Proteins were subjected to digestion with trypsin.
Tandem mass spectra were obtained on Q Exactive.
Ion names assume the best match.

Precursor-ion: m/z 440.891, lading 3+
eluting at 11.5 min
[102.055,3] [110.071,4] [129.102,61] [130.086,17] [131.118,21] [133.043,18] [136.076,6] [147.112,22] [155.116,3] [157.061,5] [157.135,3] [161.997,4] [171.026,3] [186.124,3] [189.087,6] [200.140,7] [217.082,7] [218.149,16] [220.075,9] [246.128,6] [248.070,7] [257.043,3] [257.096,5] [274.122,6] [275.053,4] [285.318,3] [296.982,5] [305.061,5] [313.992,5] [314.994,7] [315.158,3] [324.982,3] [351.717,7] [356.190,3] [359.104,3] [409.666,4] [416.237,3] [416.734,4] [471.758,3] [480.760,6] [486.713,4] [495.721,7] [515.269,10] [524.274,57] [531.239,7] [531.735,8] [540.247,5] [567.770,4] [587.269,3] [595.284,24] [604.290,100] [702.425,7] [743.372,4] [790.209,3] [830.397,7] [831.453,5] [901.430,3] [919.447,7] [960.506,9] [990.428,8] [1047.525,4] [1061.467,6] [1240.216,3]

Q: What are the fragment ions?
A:
147.112 → y1+ +K
218.149 → y2+ +A
702.425 → y6+
351.717 → y6++
416.237 → y7++ +E
960.506 → y8+ +E
480.760 → y8++
524.274 → y9++ +S
604.290 → y10++ +C[+57.0215]
274.122 → b2+ +IC[+57.0215]
129.102 → y1-H2O+
130.086 → y1-NH3+
200.140 → y2-H2O+
471.758 → y8-H2O++
515.269 → y9-H2O++
595.284 → y10-H2O++
246.128 → a2+
189.087 → internal-SE-CO
217.082 → internal-SE
220.075 → internal-C[+57.0215]S-CO
248.070 → internal-C[+57.0215]S
102.055 → immonium E
133.043 → immonium C(cam)

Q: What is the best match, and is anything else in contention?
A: IC[+57.0215]SEEERAKAK, 0.99

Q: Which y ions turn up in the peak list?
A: y1, y2, y6, y7, y8, y9 and y10.

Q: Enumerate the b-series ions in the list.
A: b2.

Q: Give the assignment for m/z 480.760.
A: That peak, m/z 480.760, is y8++: the last 8 residues (EEERAKAK), charge 2+.

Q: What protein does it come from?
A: MICOS complex subunit MIC19 (CHCHD3, Q9NX63, Homo sapiens), residues 111 to 121.